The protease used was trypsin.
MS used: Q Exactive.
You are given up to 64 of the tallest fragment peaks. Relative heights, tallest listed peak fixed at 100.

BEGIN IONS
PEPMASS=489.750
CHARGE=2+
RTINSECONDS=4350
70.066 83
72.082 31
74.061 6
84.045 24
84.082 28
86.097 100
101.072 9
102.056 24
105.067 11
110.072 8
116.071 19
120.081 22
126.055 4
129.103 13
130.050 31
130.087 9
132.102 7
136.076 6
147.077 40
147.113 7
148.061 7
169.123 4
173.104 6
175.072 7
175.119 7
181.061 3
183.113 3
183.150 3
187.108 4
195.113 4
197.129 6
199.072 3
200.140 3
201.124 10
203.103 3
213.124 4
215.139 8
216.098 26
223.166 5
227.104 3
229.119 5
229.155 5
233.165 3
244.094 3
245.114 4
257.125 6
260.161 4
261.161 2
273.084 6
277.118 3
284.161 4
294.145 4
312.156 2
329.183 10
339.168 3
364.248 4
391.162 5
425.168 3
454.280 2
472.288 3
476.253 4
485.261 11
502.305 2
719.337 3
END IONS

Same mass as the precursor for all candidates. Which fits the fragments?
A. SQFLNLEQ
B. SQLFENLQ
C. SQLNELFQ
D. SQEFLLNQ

Choice B (SQLFENLQ).

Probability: 98%
Fragment ions: 147.077 (y(1)) | 260.161 (y(2)) | 216.098 (b(2)) | 329.183 (b(3)) | 476.253 (b(4)) | 719.337 (b(6)) | 130.050 (y(1)-NH3) | 199.072 (b(2)-NH3) | 312.156 (b(3)-NH3) | 391.162 (FEN internal) | 84.045 (imm E-H2O) | 86.097 (imm L/I) | 101.072 (imm Q) | 102.056 (imm E) | 120.081 (imm F)